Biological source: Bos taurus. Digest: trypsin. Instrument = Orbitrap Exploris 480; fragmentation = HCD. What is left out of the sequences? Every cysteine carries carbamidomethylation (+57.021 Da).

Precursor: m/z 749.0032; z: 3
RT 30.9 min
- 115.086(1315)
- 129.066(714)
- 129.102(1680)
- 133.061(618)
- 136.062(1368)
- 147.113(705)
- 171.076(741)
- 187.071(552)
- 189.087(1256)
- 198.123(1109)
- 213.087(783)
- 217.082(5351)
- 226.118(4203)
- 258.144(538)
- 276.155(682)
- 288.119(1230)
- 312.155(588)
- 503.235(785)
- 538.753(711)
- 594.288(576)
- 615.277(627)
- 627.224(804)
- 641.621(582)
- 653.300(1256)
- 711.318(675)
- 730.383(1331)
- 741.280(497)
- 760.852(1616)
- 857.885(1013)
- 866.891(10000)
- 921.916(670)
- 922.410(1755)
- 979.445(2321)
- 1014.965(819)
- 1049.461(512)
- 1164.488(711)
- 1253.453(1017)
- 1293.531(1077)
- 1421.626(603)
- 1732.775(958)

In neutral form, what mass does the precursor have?
It comes to 2243.988 Da, via (m/z − 1.00728) × 3.

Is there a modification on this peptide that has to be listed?
Negative.

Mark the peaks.
147.113 is y1, 276.155 is y2, 1049.461 is y8, 1164.488 is y9, 1293.531 is y10, 1421.626 is y11, 711.318 is y11++, 760.852 is y12++, 1732.775 is y14, 866.891 is y14++, 979.445 is y16++, 653.300 is y16+++, 1014.965 is y17++, 217.082 is b2, 288.119 is b3, 129.102 is y1-H2O, 258.144 is y2-H2O, 857.885 is y14-H2O++, 921.916 is y15-H2O++, 922.410 is y15-NH3++, 189.087 is a2, 187.071 is int DA, 198.123 is int PQ-CO, 213.087 is int PD, 226.118 is int PQ, 312.155 is int PDV

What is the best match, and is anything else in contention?
TDAPQPDVKEDEEEKEEEK
Conf.: 0.99